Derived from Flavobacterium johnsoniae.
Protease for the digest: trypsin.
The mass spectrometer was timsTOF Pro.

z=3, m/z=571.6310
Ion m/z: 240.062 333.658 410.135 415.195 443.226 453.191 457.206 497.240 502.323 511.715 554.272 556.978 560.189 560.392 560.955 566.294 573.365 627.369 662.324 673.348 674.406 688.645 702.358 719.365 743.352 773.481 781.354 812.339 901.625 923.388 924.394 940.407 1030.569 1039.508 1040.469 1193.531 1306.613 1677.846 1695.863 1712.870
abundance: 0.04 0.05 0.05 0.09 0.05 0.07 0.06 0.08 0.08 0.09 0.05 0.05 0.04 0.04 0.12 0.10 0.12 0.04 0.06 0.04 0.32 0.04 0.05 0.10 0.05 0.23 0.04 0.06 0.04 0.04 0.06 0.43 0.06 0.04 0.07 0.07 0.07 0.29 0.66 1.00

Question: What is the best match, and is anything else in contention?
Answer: KSNHSEEQVTALLEK, 0.99

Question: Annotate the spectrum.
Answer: y4 = 502.323; y5 = 573.365; y6 = 674.406; y7 = 773.481; y9 = 1030.569; b5 = 554.272; b7 = 812.339; b8 = 940.407; b13++ = 719.365; b8-NH3 = 923.388; b11-H2O = 1193.531; b12-H2O = 1306.613; parent = 1712.870

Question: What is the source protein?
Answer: ATP-dependent DNA helicase RecQ (SAMN05444388_103119, A0A1M5KKP0), residues 466 to 480.

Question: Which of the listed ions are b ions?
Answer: b5, b7, b8 and b13.

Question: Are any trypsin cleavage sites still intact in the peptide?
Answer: 1 skipped, after K1.